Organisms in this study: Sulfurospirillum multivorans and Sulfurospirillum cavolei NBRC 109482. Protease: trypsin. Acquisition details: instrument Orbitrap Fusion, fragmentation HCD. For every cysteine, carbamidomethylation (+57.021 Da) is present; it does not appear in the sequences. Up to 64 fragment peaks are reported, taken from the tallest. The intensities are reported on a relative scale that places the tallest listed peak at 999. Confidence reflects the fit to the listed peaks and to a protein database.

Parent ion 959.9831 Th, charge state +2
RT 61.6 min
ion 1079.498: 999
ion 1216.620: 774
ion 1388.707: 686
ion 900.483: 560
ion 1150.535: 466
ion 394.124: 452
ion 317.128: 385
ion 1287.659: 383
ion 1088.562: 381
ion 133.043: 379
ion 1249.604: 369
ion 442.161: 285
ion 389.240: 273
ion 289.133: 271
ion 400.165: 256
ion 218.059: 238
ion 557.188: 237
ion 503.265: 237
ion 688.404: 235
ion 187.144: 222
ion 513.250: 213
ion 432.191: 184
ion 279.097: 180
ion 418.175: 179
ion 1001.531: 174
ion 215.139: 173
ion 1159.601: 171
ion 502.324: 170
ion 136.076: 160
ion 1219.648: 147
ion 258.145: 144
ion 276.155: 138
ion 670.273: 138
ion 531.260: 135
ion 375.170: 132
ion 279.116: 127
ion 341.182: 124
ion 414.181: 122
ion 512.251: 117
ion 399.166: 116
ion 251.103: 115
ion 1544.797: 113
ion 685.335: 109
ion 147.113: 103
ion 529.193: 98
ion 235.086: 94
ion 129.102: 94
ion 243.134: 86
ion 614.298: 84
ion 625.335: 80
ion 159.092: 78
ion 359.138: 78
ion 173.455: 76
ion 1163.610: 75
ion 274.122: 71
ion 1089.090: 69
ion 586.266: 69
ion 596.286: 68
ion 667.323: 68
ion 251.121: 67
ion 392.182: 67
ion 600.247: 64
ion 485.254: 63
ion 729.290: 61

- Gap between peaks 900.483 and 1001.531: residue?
  The peaks are 101.048 apart, matching threonine (T) with residue mass 101.048.

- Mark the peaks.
  y11+: 1216.620
y13+: 1388.707
y7+: 900.483
int(CGV): 317.128
y12+: 1287.659
y9+: 1088.562
immonium C(cam): 133.043
y3+: 389.240
int(CG): 218.059
a5+: 503.265
y5+: 688.404
a2+: 187.144
b5-H2O+: 513.250
b4+: 432.191
int(CGVT): 418.175
y8+: 1001.531
b2+: 215.139
y10+: 1159.601
y4+: 502.324
y2-H2O+: 258.145
y2+: 276.155
b5+: 531.260
b3+: 375.170
b4-H2O+: 414.181
int(PDWI): 512.251
int(PDW): 399.166
y15+: 1544.797
b7-H2O+: 685.335
y1+: 147.113
y1-H2O+: 129.102
int(IE): 243.134
b6-H2O+: 614.298
int(PDWII): 625.335
immonium W: 159.092
int(LC): 274.122

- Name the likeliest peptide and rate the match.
  1. TLCGVTAGASTPDWIIEK (confidence 99%)

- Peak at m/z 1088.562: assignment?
  That peak, m/z 1088.562, is y9+: the last 9 residues (STPDWIIEK), charge 1+.

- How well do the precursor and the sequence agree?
  Theory gives m/z 959.9826; the error is then +0.5 ppm.